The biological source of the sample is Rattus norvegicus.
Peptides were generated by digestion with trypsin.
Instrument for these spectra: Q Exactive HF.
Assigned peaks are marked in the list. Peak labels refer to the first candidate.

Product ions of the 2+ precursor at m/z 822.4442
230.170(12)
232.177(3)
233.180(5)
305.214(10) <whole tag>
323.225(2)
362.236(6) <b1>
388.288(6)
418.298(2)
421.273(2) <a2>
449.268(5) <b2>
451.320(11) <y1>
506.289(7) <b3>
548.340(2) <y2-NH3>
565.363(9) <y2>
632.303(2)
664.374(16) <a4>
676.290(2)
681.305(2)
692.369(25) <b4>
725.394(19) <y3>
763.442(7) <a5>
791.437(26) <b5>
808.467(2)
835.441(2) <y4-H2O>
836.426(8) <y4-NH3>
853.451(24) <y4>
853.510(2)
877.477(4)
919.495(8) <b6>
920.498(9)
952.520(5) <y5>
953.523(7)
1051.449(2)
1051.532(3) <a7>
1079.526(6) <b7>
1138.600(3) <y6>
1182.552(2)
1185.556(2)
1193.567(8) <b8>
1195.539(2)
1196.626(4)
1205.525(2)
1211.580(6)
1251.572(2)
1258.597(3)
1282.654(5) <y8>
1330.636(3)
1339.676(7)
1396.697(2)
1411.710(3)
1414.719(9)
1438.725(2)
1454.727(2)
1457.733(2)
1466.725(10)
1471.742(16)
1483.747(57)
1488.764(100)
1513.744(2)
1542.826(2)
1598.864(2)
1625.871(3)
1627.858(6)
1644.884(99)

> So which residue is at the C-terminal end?
K (lysine).

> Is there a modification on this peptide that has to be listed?
Yep: a TMTpro tag on the N-terminus, carbamidomethylation on C7 and a TMTpro tag on K9.

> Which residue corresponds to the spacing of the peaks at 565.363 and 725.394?
The step is 160.031; cysteine (C) with carbamidomethylation has residue mass 160.031 and matches it.

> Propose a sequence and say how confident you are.
[+304.2071]-GSGWVQC[+57.0215]NK[+304.2071] (0.99)

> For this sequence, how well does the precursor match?
The calculated m/z comes out at 822.4446, for an error of -0.5 ppm.

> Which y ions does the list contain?
y1, y2, y3, y4, y5, y6 and y8.